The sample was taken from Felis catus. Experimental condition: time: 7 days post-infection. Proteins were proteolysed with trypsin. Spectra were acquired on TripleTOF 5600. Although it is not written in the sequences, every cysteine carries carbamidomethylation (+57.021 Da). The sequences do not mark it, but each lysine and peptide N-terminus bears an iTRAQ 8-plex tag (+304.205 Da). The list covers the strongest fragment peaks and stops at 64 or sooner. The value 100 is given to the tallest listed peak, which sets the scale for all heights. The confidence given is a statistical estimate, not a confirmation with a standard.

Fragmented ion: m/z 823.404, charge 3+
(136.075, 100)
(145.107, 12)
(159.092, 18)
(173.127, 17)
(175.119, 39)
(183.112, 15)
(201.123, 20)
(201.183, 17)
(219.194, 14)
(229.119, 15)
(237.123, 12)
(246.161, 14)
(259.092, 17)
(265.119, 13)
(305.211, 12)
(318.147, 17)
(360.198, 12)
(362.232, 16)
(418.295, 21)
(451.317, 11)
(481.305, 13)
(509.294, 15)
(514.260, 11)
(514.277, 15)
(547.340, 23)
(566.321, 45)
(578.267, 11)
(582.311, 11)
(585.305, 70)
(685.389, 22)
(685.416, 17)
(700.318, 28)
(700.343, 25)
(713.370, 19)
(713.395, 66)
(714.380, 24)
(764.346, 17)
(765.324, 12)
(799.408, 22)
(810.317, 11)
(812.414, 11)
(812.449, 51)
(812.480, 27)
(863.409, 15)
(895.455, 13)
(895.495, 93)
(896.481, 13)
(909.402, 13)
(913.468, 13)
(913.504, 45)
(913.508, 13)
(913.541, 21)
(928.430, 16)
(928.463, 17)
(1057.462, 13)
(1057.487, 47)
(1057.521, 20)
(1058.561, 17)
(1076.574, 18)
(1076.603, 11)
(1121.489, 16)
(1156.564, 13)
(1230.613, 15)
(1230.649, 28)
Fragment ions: y1 +R = 175.119; y3 +NA = 360.198; y5 +AM(+15.99) = 578.267; y7 +DA = 764.346; y8 +V = 863.409; y10 +EE = 1121.489; b1 +G = 362.232; b2 +F = 509.294; b3 +G = 566.321; b4 +F = 713.395; b5 +V = 812.449; b6 +T = 913.508; b7 +Y = 1076.574; y8-64 = 799.408; y10-64 = 1057.487; y11-64 = 1156.564; b6-18 = 895.495; b7-18 = 1058.561; b9-18 = 1230.649; a2 = 481.305; int. VT-28 = 173.127; int. VT-18 = 183.112; int. VT = 201.123; int. VE = 229.119; int. TY-28 = 237.123; int. EE = 259.092; int. TY = 265.119; immonium Y = 136.075; whole tag = 305.211
Hits:
  GFGFVTYATVEEVDAAM(+15.99)NAR	high
Monoisotopic mass: 2467.1996 Da; Intensity explained: 54%; Backbone bonds with an ion: 13 of 19; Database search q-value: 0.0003